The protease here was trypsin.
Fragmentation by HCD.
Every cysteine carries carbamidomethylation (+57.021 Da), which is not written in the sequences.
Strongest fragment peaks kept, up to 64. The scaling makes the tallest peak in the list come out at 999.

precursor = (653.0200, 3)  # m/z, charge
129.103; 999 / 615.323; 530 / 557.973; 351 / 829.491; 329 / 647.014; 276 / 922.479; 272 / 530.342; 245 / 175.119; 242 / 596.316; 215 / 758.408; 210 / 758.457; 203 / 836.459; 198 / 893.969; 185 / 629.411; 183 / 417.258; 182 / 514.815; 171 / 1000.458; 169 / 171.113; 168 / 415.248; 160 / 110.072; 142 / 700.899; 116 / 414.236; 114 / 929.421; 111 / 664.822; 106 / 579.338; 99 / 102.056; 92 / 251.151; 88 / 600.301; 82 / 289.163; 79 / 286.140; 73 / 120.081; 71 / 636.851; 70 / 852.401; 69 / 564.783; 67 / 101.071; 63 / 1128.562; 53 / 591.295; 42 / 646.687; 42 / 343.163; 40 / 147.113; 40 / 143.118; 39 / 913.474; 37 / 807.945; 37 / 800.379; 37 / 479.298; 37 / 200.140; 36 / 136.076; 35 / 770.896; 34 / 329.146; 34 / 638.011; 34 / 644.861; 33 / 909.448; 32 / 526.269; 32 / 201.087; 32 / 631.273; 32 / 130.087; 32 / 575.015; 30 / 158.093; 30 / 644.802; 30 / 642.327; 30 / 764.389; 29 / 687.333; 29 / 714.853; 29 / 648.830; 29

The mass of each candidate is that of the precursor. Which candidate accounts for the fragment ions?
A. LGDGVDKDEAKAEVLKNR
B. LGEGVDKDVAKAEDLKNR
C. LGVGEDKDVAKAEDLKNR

A, LGDGVDKDEAKAEVLKNR. Compare the matched b and y ions: 29 for A, 9 for B and 9 for C.

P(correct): 0.99
Explained peaks: 175.119 is y1 +R, 289.163 is y2 +N, 417.258 is y3 +K, 530.342 is y4 +L, 629.411 is y5 +V, 758.457 is y6 +E, 829.491 is y7 +A, 415.248 is y7++, 479.298 is y8++ +K, 514.815 is y9++ +A, 579.338 is y10++ +E, 636.851 is y11++ +D, 700.899 is y12++ +K, 758.408 is y13++ +D, 807.945 is y14++ +V, 836.459 is y15++ +G, 557.973 is y15+++, 893.969 is y16++ +D, 596.316 is y16+++, 922.479 is y17++ +G, 615.323 is y17+++, 171.113 is b2 +LG, 286.140 is b3 +D, 343.163 is b4 +G, 800.379 is b8, 929.421 is b9 +E, 1000.458 is b10 +A, 1128.562 is b11 +K, 564.783 is b11++, 600.301 is b12++ +A, 664.822 is b13++ +E, 770.896 is b15++ +VL, 158.093 is y1-NH3, 913.474 is y17-H2O++, 591.295 is b12-H2O++, 143.118 is a2, 647.014 is p-H2O+++, 200.140 is internal AK, 201.087 is internal EA, 329.146 is internal GDGV, 102.056 is immonium E